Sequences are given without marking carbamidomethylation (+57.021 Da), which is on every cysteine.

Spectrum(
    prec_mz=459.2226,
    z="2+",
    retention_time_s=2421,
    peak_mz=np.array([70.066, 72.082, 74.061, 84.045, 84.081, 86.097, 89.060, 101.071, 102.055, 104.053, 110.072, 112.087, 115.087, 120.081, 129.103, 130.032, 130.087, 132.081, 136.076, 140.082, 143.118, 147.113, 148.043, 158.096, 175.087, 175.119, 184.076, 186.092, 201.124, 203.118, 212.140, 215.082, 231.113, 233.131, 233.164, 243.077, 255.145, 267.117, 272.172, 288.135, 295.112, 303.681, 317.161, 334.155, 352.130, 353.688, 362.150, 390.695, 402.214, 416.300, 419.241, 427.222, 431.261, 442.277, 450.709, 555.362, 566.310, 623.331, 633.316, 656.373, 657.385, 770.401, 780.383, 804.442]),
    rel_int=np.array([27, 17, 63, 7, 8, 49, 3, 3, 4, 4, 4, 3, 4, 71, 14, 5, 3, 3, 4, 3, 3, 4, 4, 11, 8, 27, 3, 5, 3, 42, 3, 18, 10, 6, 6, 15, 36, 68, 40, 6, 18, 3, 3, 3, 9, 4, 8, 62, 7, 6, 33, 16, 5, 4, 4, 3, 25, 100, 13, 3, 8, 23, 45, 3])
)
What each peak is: 175.119 (y1) | 272.172 (y2) | 419.241 (y3) | 566.310 (y4) | 623.331 (y5) | 770.401 (y6) | 295.112 (b2) | 352.130 (b3) | 255.145 (y2-NH3) | 402.214 (y3-NH3) | 231.113 (b2-CH4SO) | 288.135 (b3-CH4SO) | 267.117 (a2) | 427.222 (parent-CH4SO++) | 450.709 (parent-NH3++) | 70.066 (Imm-P) | 104.053 (Imm-M) | 112.087 (Imm-R-NH3) | 120.081 (Imm-F)
Assignment: M[Oxidation]FGFFPR
Certainty: confident
Other possibilities: none close
PTMs: oxidation on M1; Molecular formula: C45H60N10O9S; Monoisotopic mass: 916.4265 Da; Cleavages seen: 6 of 6; Precursor neutral mass: 916.431 Da; Order not fixed by the main ion series: none

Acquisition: Derived from Burkholderia sp. H5.7(2011). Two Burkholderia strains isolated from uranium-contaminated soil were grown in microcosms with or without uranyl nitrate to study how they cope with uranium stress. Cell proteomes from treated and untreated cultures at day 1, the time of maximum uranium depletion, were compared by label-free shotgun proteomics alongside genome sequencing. Conditions of this sample: strain: SRS-46; genome: SAMN08567954; material: cells; treatment: untreated (no uranium); dose: 0 µM uranium; time: 1 day; medium: 4 M medium with 0.04% yeast extract. Proteins were digested with trypsin. Instrument: Q Exactive.